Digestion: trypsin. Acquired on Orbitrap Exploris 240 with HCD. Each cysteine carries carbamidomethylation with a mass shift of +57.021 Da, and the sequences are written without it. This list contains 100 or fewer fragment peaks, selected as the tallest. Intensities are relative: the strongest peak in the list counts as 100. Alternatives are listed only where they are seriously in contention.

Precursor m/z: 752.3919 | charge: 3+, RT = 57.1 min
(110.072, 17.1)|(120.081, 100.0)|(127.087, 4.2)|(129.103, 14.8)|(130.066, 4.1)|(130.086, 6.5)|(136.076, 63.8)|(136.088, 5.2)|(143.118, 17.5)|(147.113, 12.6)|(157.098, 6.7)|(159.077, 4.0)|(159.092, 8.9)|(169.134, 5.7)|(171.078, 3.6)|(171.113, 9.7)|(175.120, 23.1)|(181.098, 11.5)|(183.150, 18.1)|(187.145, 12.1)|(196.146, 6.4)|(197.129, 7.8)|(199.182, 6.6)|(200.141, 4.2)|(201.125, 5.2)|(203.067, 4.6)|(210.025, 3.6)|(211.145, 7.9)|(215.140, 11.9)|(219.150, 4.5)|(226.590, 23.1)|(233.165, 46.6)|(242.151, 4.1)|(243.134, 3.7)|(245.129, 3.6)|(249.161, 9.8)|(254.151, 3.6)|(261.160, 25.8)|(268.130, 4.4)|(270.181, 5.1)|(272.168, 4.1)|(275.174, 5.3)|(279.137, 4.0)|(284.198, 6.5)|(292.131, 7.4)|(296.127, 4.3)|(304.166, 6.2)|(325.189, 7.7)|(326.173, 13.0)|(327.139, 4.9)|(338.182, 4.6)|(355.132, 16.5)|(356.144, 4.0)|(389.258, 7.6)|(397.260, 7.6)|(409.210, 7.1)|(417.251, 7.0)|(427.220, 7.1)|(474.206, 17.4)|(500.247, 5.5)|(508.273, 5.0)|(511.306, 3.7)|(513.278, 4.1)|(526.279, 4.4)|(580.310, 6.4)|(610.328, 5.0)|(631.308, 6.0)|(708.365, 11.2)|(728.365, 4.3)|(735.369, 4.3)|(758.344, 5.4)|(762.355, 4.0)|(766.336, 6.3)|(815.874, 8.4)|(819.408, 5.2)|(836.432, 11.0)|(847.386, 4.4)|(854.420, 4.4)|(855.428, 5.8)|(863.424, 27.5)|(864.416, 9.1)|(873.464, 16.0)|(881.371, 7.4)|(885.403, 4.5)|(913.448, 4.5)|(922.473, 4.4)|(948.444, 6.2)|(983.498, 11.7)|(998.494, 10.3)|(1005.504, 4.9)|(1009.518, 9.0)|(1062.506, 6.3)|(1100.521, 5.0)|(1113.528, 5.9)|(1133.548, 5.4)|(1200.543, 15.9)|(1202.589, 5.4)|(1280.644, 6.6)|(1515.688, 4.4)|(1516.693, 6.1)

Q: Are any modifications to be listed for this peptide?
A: No modifications to list.

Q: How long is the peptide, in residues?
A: 20 residues in total.

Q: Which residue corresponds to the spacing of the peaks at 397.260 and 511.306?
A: Gap: 114.046 | Match: asparagine (N) | Residue mass: 114.043

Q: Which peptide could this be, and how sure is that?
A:
* LFVGLPLDTVSDCNNVNHLK 99%

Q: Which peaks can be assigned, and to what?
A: {"Imm-H": 110.072, "Imm-F": 120.081, "y1-H2O": 129.103, "y1-NH3": 130.086, "y1": 147.113, "a2": 233.165, "b2": 261.160, "int VGL": 270.181, "int FVG": 304.166, "int PLD": 326.173, "a4": 389.258, "y3": 397.260, "b4": 417.251, "int PLDT": 427.220, "y4": 511.306, "y13²⁺": 758.344, "y15-H2O²⁺": 854.420, "y15²⁺": 863.424, "y8": 998.494, "y9": 1113.528, "y10": 1200.543, "y13": 1515.688, "y13 13C": 1516.693}

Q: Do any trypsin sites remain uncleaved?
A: Zero.

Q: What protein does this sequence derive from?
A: Inactive beta-amylase 9 (BAM9, Q8VYW2), residues 89 to 108 (other genes whose proteins hold it: 2).

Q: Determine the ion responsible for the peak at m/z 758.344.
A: m/z 758.344 corresponds to y13²⁺, i.e. the last 13 residues (DTVSDCNNVNHLK), charge 2+.

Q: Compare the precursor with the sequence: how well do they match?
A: By calculation the m/z is 752.3878, which means an error of +5.4 ppm.